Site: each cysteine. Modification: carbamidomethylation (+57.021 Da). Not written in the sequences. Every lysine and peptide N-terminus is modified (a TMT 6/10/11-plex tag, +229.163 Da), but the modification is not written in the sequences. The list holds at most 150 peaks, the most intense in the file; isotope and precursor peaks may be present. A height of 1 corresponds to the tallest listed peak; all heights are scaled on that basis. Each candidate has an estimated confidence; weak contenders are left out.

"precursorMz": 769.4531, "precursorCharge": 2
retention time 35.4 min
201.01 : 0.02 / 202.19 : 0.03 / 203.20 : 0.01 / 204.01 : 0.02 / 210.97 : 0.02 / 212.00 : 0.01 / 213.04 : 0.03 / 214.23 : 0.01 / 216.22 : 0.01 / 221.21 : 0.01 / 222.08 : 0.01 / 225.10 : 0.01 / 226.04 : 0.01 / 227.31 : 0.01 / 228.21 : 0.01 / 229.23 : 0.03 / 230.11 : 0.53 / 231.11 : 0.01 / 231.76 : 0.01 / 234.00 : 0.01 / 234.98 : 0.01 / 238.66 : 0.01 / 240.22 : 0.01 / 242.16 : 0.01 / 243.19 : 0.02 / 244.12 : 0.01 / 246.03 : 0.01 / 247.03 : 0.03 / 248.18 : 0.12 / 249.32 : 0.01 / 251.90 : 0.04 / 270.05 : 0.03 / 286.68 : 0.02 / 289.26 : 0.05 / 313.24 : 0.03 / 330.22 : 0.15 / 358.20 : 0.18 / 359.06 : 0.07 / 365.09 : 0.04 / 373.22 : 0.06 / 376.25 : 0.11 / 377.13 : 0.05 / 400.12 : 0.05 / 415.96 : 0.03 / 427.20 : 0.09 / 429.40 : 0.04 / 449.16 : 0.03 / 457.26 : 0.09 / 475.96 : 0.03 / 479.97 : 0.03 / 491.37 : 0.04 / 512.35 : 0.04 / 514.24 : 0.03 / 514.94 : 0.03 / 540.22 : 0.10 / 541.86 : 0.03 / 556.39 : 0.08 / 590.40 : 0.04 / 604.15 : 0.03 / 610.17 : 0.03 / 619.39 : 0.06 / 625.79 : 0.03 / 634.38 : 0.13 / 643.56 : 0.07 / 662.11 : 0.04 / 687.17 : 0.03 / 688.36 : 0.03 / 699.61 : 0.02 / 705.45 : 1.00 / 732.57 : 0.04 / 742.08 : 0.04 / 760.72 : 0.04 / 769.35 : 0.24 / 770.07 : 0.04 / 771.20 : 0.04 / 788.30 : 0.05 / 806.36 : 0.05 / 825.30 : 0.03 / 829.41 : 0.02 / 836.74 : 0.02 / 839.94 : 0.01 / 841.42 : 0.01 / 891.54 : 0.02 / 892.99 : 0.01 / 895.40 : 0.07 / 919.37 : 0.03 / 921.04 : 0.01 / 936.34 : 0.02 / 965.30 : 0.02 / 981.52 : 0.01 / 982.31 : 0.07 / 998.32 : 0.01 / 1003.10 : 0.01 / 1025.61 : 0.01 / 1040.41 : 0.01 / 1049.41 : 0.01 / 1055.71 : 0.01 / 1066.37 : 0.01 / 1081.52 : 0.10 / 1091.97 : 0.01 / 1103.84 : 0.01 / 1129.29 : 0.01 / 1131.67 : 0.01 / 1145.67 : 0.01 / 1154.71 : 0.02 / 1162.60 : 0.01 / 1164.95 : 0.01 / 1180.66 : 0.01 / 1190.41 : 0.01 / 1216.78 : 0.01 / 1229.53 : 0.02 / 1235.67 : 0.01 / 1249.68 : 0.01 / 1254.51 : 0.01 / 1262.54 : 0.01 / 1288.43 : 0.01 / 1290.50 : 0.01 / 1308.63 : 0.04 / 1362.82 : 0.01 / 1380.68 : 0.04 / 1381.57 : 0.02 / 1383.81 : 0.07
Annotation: 376.25 -> y1, 491.37 -> y2, 619.39 -> y3, 732.57 -> y4, 895.40 -> y5, 1081.52 -> y7, 358.20 -> b1, 457.26 -> b2, 556.39 -> b3, 643.56 -> b4, 806.36 -> b5, 919.37 -> b6, 788.30 -> b5-H2O, 330.22 -> a1, 429.40 -> a2
Proposed sequence: QVVSYLQDK
ID confidence: 0.99
Modifications: only the fixed ones
Formula: C64[13C]8H118N14[15N]2O20
Calculated monoisotopic mass: 1536.8917 Da
Intensity explained: 21%
Species: Mus musculus
Residues whose order the peaks leave open: none

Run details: This one is from Mus musculus. Proteolysis: trypsin. Instrument = Orbitrap Eclipse. The fragment scans are low resolution (about ±0.5 m/z).